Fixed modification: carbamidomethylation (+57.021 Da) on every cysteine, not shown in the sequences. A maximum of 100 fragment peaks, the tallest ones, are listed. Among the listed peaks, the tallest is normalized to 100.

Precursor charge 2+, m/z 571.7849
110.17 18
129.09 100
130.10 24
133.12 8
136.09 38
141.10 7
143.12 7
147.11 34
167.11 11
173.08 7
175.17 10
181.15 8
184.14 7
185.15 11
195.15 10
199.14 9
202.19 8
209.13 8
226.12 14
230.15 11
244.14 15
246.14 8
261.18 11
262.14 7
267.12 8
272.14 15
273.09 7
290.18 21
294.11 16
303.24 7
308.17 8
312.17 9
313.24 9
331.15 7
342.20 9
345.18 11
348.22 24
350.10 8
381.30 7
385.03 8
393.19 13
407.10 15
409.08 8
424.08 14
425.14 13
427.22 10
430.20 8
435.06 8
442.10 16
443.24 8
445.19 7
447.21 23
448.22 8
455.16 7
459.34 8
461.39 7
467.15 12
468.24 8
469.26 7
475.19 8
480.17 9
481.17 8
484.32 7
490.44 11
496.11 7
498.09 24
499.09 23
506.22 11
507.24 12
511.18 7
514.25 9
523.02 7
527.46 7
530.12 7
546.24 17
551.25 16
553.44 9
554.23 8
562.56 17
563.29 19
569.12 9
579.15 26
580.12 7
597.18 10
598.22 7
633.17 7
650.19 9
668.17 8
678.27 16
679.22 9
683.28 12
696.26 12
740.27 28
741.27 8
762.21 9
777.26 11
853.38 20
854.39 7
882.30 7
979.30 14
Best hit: ECLGHVVSNK
ID confidence: high, 99%
Modifications: only the fixed ones | Elemental formula: C47H79N15O16S | Monoisotopic mass: 1141.5550 Da | Share of listed intensity explained: 42%
Peak labels: 129.09 y1-H2O, 147.11 y1, 740.27 y7, 579.15 b5-H2O, 348.22 y3, 447.21 y4, 290.18 b2, 853.38 y8, 110.17 immonium H, 546.24 y5, 442.10 b4-H2O, 678.27 b6-H2O, 272.14 b2-H2O, 979.30 b9-NH3, 683.28 y6, 696.26 b6, 507.24 y9(2+), 777.26 b7-H2O, 261.18 y2, 597.18 b5, 427.22 y8(2+), 679.22 b6-H2O M+1, 342.20 y6(2+), 741.27 y7 M+1, 385.03 b3-H2O, 430.20 y4-NH3, 448.22 y4 M+1, 580.12 b5-H2O M+1, 331.15 y3-NH3, 882.30 b8

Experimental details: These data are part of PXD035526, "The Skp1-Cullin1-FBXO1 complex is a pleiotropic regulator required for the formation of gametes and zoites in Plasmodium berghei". The sample originates from Plasmodium berghei anka. Conditions of this sample: strain: ANKA; extract: anti-HA co-immunoprecipitation. Fragments were measured at unit resolution, so match them within 0.5 m/z.